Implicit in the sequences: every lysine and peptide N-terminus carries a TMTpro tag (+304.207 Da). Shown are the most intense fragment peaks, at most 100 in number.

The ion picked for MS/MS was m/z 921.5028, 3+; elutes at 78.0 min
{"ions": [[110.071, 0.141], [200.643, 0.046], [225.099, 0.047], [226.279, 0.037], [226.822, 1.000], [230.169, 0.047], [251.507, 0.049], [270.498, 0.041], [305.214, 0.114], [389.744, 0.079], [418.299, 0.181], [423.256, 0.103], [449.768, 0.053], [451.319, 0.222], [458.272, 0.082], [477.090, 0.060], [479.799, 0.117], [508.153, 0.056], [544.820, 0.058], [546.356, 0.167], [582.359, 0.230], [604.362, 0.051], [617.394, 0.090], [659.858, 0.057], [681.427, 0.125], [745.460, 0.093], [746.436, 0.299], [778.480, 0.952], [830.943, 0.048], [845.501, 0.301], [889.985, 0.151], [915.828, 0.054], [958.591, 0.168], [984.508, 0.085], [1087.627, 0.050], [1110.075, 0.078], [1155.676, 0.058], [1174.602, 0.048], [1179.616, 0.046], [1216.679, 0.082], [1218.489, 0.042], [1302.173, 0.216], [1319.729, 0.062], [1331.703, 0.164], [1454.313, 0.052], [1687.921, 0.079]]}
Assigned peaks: 451.319 = y1 +K; 582.359 = y2 +M; 681.427 = y3 +V; 778.480 = y4 +P; 389.744 = y4++; 458.272 = y5++ +H; 659.858 = y9++; 418.299 = b1 +L; 546.356 = b2 +Q; 617.394 = b3 +A; 746.436 = b4 +E; 845.501 = b5 +V; 958.591 = b6 +L; 1087.627 = b7 +E; 1216.679 = b8 +E; 1331.703 = b9 +D; 915.828 = precursor-NH3+++; 225.099 = internal-SH; 110.071 = Imm-H; 305.214 = tag ion
Peptide: LQAEVLEEDLNTTSHPVMK (secure)
Modifications: only the fixed ones
Chemical formula: C108[13C]14H202N26[15N]4O39S
Calculated monoisotopic mass: 2761.4817 Da
Mass error: +1.8 ppm
Cleavages seen: 15 of 18
Protein: histidine kinase (Bd3450, Q6MHT8)
Protein positions: 106-124
Observed mass: 2761.487 Da
Stretches of unproven order: N11-S14

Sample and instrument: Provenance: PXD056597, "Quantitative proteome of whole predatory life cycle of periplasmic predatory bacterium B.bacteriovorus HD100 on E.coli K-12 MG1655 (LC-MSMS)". Biological source: Bdellovibrio bacteriovorus HD100. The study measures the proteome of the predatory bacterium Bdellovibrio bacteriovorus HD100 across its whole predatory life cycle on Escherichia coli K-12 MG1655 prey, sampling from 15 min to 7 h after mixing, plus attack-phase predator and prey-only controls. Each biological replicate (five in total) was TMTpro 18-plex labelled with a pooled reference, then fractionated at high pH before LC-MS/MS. Sample conditions: strain: HD100 and K-12 MG1655; material: cell pellet; genotype: wild type; medium: Ca/HEPES buffer. Protein digestion was performed with trypsin. Instrument of acquisition: Orbitrap Fusion Lumos.